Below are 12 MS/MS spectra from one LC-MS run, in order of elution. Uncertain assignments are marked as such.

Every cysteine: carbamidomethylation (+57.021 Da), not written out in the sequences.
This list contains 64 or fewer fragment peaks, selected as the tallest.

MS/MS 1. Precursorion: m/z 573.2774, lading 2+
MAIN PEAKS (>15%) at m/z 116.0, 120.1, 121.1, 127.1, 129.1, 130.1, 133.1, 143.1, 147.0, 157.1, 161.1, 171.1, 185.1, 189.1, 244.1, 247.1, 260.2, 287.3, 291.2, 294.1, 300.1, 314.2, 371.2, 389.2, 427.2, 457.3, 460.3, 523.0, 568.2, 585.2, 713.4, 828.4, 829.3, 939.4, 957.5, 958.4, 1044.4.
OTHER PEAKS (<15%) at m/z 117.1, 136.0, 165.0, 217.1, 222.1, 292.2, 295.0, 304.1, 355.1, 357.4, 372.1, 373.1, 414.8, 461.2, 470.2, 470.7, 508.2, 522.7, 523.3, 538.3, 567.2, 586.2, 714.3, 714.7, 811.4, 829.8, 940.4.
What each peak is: 120.1 -> Imm-F, 129.1 -> y_1-H2O, 136.0 -> Imm-Y, 147.0 -> y_1, 161.1 -> a_2, 171.1 -> b_2-H2O, 189.1 -> b_2, 294.1 -> y_2, 300.1 -> b_3-H2O, 357.4 -> y_5 2+, 414.8 -> y_6 2+, 457.3 -> y_3, 523.0 -> y_8 2+, 568.2 -> y_4-NH3, 585.2 -> y_4, 713.4 -> y_5, 714.3 -> y_5 13C, 811.4 -> y_6-NH3, 828.4 -> y_6, 829.3 -> y_6 13C, 939.4 -> y_7-H2O, 957.5 -> y_7, 1044.4 -> y_8
Putative IDs:
- TSEN(deam)KQYFK, probability 0.90
Mods: deamidation on N4 | Cleavages seen: 8 of 8 | Stretches of unproven order: none

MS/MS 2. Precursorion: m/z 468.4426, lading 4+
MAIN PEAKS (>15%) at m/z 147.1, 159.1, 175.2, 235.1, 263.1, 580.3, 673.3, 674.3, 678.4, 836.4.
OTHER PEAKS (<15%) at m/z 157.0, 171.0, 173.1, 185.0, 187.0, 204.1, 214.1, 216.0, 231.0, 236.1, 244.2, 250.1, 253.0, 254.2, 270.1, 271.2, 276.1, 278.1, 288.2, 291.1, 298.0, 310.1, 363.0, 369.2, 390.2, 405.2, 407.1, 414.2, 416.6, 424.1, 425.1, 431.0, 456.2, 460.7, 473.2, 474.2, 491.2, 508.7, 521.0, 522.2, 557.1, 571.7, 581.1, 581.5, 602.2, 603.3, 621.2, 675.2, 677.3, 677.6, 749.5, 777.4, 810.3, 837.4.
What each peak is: 147.1 -> y_1, 159.1 -> Imm-W, 276.1 -> b_2, 310.1 -> y_2, 363.0 -> b_3, 407.1 -> y_3-NH3, 424.1 -> y_3, 522.2 -> b_8-H2O 2+, 580.3 -> y_5, 581.1 -> y_5 13C, 677.3 -> y_6-H2O, 678.4 -> y_6-NH3, 810.3 -> y_7
Putative IDs:
- CDSSKWCHDN(deam)GVNYK, probability 0.85
- CDSSKWCHDNGVN(deam)YK, probability 0.10
The site of the modification is ambiguous.
Mods: deamidation on N10 | Cleavages seen: 7 of 14 | Protein's organism: Mus musculus | Stretches of unproven order: C1-D2, S4-H8, D9-N10, G11-V12

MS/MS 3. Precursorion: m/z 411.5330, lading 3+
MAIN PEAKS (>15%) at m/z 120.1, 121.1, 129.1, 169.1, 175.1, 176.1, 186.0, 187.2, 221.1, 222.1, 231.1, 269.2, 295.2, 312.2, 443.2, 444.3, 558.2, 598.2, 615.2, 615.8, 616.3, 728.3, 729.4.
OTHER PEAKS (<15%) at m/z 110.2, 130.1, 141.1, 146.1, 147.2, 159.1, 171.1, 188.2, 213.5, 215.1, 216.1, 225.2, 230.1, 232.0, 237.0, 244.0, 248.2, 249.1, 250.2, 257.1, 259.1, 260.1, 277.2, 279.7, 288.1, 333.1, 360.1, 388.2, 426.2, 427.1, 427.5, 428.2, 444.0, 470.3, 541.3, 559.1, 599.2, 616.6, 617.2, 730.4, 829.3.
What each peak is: 110.2 -> Imm-H, 120.1 -> Imm-F, 129.1 -> b_2, 175.1 -> y_1, 257.1 -> b_3, 279.7 -> y_4 2+, 295.2 -> y_2-NH3, 312.2 -> y_2, 426.2 -> y_3-NH3, 443.2 -> y_3, 541.3 -> y_4-NH3, 558.2 -> y_4, 559.1 -> y_4 13C, 598.2 -> y_5-NH3, 599.2 -> y_5-NH3 13C, 615.2 -> y_5, 728.3 -> y_6, 829.3 -> y_7
Putative IDs:
- AGQFTLGN(deam)MHR, probability 0.99
Mods: deamidation on N8 | Cleavages seen: 9 of 10 | Stretches of unproven order: A1-G2

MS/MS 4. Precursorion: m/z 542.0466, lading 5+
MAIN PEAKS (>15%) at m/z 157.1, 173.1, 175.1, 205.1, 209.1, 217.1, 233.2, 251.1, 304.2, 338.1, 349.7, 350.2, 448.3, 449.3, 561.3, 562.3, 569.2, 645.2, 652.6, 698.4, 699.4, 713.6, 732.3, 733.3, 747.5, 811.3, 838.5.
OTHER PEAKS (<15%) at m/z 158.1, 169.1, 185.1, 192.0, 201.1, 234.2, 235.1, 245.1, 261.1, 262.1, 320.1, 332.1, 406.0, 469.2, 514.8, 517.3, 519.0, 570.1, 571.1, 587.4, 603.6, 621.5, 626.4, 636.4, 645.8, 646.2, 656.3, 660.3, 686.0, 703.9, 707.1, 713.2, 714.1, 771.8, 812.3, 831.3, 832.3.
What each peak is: 157.1 -> y_1-H2O, 175.1 -> y_1, 205.1 -> a_2, 233.2 -> b_2, 262.1 -> y_2, 448.3 -> y_4, 449.3 -> y_4 13C, 561.3 -> y_5, 562.3 -> y_5 13C, 645.2 -> y_11 2+, 698.4 -> y_6, 699.4 -> y_6 13C
Putative IDs:
- TMEAHPYSTM(ox)HN(deam)SNNYLHLSVSR, probability 0.35
- TMEAHPYSTM(ox)HNSN(deam)NYLHLSVSR, probability 0.30
- TMEAHPYSTM(ox)HNSNN(deam)YLHLSVSR, probability 0.25
The site of the modification is ambiguous.
Protein's organism: Mus musculus

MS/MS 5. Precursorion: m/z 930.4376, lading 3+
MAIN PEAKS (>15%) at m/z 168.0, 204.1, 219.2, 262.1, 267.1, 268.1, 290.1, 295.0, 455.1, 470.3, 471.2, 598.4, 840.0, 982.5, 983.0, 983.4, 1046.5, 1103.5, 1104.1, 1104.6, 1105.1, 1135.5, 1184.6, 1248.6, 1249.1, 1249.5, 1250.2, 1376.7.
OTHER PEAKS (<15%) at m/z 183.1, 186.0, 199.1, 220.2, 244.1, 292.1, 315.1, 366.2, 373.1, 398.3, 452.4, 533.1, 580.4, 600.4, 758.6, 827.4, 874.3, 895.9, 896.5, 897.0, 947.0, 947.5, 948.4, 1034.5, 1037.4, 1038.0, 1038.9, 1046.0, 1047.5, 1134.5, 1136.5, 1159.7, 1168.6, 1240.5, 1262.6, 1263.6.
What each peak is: 267.1 -> a_2, 295.0 -> b_2, 373.1 -> y_3, 452.4 -> y_4-H2O, 455.1 -> b_3, 470.3 -> y_4, 580.4 -> y_5-H2O, 598.4 -> y_5, 840.0 -> y_14 2+, 896.5 -> y_15 2+, 947.5 -> y_16 2+, 982.5 -> y_17 2+, 1038.9 -> b_17 2+, 1046.5 -> y_18 2+, 1104.1 -> y_19 2+, 1134.5 -> y_9, 1263.6 -> y_10, 1376.7 -> y_11
Putative IDs:
- YMCENQATISSKLQ(deam)TCCDKPLLK, probability 0.30

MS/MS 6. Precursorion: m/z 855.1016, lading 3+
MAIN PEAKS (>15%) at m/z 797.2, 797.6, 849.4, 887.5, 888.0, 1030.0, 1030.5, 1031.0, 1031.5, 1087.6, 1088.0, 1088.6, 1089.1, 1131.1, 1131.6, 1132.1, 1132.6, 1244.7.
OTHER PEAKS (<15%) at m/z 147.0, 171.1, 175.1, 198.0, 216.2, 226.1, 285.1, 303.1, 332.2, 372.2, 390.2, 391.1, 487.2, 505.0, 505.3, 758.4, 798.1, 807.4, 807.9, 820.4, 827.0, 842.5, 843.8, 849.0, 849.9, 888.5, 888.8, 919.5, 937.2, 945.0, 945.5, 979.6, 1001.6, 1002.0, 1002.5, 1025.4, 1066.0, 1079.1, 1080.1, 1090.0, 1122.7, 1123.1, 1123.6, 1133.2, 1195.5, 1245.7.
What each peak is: 147.0 -> a_2, 175.1 -> y_1 or b_2, 303.1 -> b_3, 372.2 -> b_4-H2O, 390.2 -> b_4, 487.2 -> b_5-H2O, 505.3 -> b_5, 797.2 -> y_22 3+ or b_23 3+, 807.4 -> y_15 2+, 842.5 -> b_16-H2O 2+, 849.4 -> prec-H2O 3+, 887.5 -> y_16 2+, 919.5 -> y_9, 945.0 -> y_17 2+, 1002.0 -> y_18 2+, 1030.5 -> y_19 2+, 1088.0 -> y_20 2+, 1131.6 -> y_21 2+, 1244.7 -> y_12, 1245.7 -> y_12 13C
Putative IDs:
- SSKSN(deam)GLDCVNRPVEGYLAVAAVR, probability 0.90
Mods: deamidation on N5 | Cleavages seen: 9 of 23 | Protein's organism: Mus musculus | Stretches of unproven order: S1-K3, V10-R12, P13-E15, G16-R24

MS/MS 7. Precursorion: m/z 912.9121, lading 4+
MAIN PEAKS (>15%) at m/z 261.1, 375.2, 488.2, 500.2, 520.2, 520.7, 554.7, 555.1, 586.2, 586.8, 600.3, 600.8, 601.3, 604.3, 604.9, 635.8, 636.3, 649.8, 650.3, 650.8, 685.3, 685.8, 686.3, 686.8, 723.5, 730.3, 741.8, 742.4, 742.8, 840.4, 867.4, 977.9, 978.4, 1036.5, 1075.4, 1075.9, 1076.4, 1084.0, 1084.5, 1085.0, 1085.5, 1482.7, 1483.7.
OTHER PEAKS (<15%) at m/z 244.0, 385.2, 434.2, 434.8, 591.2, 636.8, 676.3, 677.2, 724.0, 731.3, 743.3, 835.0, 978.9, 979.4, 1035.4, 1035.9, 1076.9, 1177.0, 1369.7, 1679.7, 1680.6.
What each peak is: 244.0 -> y_2-NH3, 261.1 -> y_2, 375.2 -> y_3, 434.2 -> b_7 2+, 488.2 -> y_4, 520.2 -> b_9 2+, 586.2 -> y_5-NH3, 600.3 -> b_10 2+ or b_5-NH3, 649.8 -> b_11 2+, 685.3 -> b_12 2+, 723.5 -> b_20 3+ or y_19 3+, 730.3 -> b_6, 731.3 -> b_6 13C, 741.8 -> b_13 2+ or y_12 2+, 867.4 -> b_7, 978.4 -> y_17 2+, 1035.4 -> y_18 2+, 1084.0 -> y_19 2+, 1085.0 -> b_20 2+, 1369.7 -> b_12, 1482.7 -> b_13, 1483.7 -> b_13 13C
Putative IDs:
- ERFPSLHGDCVALPN(deam)GDDGECRGNLFMDINNK, probability 0.20
- ERFPSLHGDCVALPNGDDGECRGN(deam)LFMDINNK, probability 0.15
The site of the modification is ambiguous.

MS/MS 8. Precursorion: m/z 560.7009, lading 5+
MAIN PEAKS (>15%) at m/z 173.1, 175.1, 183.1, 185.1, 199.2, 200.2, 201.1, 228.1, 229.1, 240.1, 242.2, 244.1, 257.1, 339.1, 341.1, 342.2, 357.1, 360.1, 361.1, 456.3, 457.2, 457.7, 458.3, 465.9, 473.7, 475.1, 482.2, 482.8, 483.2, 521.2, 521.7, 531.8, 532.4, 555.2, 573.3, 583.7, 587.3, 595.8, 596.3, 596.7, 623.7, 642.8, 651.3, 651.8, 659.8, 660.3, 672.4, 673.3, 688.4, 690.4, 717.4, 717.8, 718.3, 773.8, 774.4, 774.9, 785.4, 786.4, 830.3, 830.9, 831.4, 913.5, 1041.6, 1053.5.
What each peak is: 173.1 -> b_3 2+, 175.1 -> y_1, 199.2 -> b_2-H2O, 360.1 -> y_3, 361.1 -> y_3 13C, 457.2 -> y_4-H2O or b_8 2+, 475.1 -> y_4, 482.2 -> y_8 2+, 521.2 -> b_9 2+, 531.8 -> y_9 2+, 573.3 -> b_5, 595.8 -> y_10 2+, 672.4 -> b_6, 673.3 -> b_6 13C, 688.4 -> y_6, 717.4 -> y_12 2+, 773.8 -> y_13 2+, 785.4 -> b_7, 786.4 -> y_20 3+, 830.9 -> y_14 2+, 913.5 -> b_8, 1041.6 -> b_9
Putative IDs:
- TDKVEVLQQVLLDQQVQFGRN(deam)GQR, probability 0.95
Mods: deamidation on N21 | Cleavages seen: 17 of 23 | Protein's organism: Mus musculus | Stretches of unproven order: T1-K3, D13-Q14, Q17-F18, G19-R20, G22-Q23

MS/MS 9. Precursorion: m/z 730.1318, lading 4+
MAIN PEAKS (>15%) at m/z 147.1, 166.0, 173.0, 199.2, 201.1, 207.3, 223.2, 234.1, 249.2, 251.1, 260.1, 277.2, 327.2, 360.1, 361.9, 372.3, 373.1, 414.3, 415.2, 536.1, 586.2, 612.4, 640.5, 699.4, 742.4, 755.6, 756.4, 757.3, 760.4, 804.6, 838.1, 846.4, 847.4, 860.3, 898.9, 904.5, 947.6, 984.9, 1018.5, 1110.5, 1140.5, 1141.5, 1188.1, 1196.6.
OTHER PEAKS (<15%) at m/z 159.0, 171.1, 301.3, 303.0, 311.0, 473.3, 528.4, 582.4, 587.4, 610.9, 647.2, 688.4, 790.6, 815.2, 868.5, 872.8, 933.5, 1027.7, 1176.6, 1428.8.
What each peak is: 147.1 -> y_1, 251.1 -> b_2, 260.1 -> y_2, 414.3 -> b_3, 415.2 -> b_3 13C, 640.5 -> y_15 3+ or b_5, 699.4 -> y_5, 838.1 -> y_13 2+, 846.4 -> y_6, 847.4 -> y_6 13C, 947.6 -> y_7, 1027.7 -> b_17-H2O 2+, 1110.5 -> b_18 2+, 1196.6 -> y_19 2+
Putative IDs:
- IHYLLN(deam)EDIMKNEKDLTFYYLIK, probability 0.45
- IHYLLNEDIMKN(deam)EKDLTFYYLIK, probability 0.35
The site of the modification is ambiguous.

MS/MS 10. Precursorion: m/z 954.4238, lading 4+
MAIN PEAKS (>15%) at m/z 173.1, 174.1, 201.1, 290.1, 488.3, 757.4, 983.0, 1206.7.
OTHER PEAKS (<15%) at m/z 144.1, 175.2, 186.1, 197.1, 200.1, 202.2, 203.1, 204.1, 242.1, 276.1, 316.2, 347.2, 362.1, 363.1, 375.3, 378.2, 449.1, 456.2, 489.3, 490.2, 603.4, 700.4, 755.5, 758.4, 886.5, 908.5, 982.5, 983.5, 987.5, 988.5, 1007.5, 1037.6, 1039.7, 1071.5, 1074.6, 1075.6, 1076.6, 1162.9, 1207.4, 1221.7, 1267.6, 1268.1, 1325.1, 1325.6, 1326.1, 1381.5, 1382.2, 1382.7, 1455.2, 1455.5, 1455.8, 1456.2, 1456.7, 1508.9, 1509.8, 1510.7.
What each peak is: 173.1 -> a_2, 175.2 -> y_1, 201.1 -> b_2, 276.1 -> y_2, 375.3 -> y_3, 488.3 -> y_4, 603.4 -> y_5, 700.4 -> y_6, 757.4 -> y_7, 886.5 -> y_8, 908.5 -> b_8, 983.0 -> y_18-H2O 2+, 987.5 -> y_9, 1074.6 -> y_10, 1221.7 -> y_11, 1381.5 -> y_12, 1456.2 -> b_25-H2O 2+
Putative IDs:
- TVMDDFAQFLDTCCKAADKDTCFSTEGPN(deam)LVTR, probability 0.90
Mods: deamidation on N29 | Cleavages seen: 14 of 32 | Protein's organism: Mus musculus | Stretches of unproven order: T1-V2, M3-Q8, F9-T21

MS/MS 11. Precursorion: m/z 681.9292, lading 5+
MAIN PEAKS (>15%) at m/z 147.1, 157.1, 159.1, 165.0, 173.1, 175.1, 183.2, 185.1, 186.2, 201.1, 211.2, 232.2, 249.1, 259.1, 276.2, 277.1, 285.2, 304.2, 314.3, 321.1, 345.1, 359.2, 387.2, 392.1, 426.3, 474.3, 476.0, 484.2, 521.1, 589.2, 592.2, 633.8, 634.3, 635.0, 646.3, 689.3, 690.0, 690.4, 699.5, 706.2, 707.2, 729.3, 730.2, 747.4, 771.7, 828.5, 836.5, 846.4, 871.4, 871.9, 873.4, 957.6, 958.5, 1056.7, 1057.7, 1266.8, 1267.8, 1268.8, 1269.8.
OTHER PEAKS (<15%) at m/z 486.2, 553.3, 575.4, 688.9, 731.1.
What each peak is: 147.1 -> y_1, 321.1 -> b_2, 359.2 -> y_3, 392.1 -> b_3, 474.3 -> y_4, 521.1 -> b_4, 592.2 -> b_5, 633.8 -> y_11 2+, 699.5 -> y_6, 706.2 -> b_6, 707.2 -> b_6 13C, 771.7 -> y_13 2+, 828.5 -> y_7, 871.4 -> y_15 2+, 957.6 -> y_8, 958.5 -> y_8 13C, 1056.7 -> y_9 or y_19 2+, 1266.8 -> y_11, 1267.8 -> y_11 13C
Putative IDs:
- CCAEANPPACYGTVLAEFQPLVEEPKN(deam)LVK, probability 0.95
Mods: deamidation on N27 | Cleavages seen: 14 of 29 | Protein's organism: Mus musculus | Stretches of unproven order: P7-L15, A16-E17, F18-Q19, P20-V22, P25-K26, L28-V29

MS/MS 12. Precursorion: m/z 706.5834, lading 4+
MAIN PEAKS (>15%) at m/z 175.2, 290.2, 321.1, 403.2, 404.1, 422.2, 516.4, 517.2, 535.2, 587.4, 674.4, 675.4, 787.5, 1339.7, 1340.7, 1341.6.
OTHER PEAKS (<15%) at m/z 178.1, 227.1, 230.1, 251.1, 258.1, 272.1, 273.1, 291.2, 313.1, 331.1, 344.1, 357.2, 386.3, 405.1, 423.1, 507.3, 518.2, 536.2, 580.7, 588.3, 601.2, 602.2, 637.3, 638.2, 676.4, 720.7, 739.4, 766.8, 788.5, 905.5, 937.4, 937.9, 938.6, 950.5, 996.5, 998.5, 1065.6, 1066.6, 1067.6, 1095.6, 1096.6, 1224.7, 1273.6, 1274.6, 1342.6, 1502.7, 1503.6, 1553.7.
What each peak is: 175.2 -> y_1, 272.1 -> y_2-H2O, 290.2 -> y_2, 321.1 -> b_2, 386.3 -> y_3-NH3, 403.2 -> y_3, 404.1 -> b_3-H2O, 405.1 -> b_3-H2O 13C, 422.2 -> b_3, 423.1 -> b_3 13C, 507.3 -> a_4, 516.4 -> y_4, 535.2 -> b_4, 536.2 -> b_4 13C, 587.4 -> y_5, 588.3 -> y_5 13C, 637.3 -> b_10 2+, 674.4 -> y_6, 675.4 -> y_6 13C, 787.5 -> y_7, 788.5 -> y_7 13C, 937.4 -> b_15 2+, 950.5 -> y_8, 1065.6 -> y_9, 1066.6 -> b_17-H2O 2+, 1273.6 -> b_10, 1274.6 -> b_10 13C
Putative IDs:
- CCTLPEDQRLPCVEDYLSAILN(deam)R, probability 0.99
Mods: deamidation on N22 | Cleavages seen: 13 of 22 | Protein's organism: Mus musculus | Stretches of unproven order: P5-L10, P11-E14

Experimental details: The sample was prepared from Mus musculus. The proteins underwent trypsin digestion. The fragment scans are low resolution (about ±0.5 m/z).